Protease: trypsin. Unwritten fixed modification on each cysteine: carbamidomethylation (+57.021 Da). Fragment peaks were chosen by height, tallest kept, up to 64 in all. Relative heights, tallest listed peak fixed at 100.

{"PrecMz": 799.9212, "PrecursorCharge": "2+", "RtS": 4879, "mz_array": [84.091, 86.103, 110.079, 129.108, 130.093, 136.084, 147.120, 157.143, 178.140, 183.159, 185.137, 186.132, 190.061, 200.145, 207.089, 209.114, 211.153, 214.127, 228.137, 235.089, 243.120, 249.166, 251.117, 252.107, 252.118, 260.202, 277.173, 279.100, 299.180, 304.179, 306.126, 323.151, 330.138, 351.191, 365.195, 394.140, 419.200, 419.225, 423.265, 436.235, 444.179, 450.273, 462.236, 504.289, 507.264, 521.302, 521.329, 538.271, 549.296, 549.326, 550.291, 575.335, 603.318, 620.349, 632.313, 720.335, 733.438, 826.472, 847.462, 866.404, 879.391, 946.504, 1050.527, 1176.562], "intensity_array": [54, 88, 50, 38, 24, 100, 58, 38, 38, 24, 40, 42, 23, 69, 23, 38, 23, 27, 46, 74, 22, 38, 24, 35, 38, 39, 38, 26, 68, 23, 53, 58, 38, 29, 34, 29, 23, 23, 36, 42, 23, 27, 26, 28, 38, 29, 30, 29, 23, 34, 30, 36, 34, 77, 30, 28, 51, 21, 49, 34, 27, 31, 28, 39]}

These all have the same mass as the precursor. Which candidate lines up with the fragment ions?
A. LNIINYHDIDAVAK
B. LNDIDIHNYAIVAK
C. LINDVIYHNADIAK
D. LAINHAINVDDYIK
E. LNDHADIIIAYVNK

Candidate D: LAINHAINVDDYIK.

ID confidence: near certain
Explained peaks:
ion	m/z
y2+	260.202
y3+	423.265
y4+	538.271
y7+	866.404
y9+	1050.527
b5+	549.326
b6+	620.349
b7+	733.438
b8+	847.462
b9+	946.504
b11+	1176.562
b6-NH3+	603.318